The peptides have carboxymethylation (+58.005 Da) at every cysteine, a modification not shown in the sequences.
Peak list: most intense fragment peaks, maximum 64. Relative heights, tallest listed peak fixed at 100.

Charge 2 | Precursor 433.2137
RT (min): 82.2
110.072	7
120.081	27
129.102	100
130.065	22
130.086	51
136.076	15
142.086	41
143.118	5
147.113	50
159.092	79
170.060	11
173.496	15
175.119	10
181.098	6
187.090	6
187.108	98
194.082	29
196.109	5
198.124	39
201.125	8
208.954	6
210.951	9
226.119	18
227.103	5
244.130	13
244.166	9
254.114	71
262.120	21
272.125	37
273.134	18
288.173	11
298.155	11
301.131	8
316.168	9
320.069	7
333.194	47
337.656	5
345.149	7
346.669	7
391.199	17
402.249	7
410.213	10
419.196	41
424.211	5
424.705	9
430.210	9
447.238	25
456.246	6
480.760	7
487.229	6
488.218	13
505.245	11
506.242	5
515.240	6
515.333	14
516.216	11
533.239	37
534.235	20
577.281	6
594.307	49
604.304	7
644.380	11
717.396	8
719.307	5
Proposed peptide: (+27.99)-GSVFGGWK
Conf.: medium, 80%
Also possible: GS(+27.99)VFGGWK (very low, 5%)
The doubt is over which residue is modified.
Species: Homo sapiens; Neutral mass: 864.413 Da
Fragment matches under the best match: 120.081 is Imm-F, 129.102 is y1-H2O, 130.086 is y1-NH3, 147.113 is y1, 159.092 is Imm-W, 187.108 is internal-SV, 244.130 is a3, 254.114 is b3-H2O, 262.120 is internal-FGG, 272.125 is b3, 301.131 is internal-GGW, 316.168 is y2-NH3, 333.194 is y2, 391.199 is a4, 419.196 is b4, 424.211 is prec-H2O++, 424.705 is prec-NH3++, 430.210 is y4-NH3, 447.238 is y4, 505.245 is a6, 533.239 is b6, 577.281 is y5-NH3, 594.307 is y5

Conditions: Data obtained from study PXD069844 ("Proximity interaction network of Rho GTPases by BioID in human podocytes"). Sampled organism(s): Homo sapiens. Experimental condition: material: immortalized podocytes, streptavidin pulldown; treatment: BioID bait Cdc42; genotype: wild type. Enzyme used for proteolysis: trypsin. Data were collected on Orbitrap Fusion.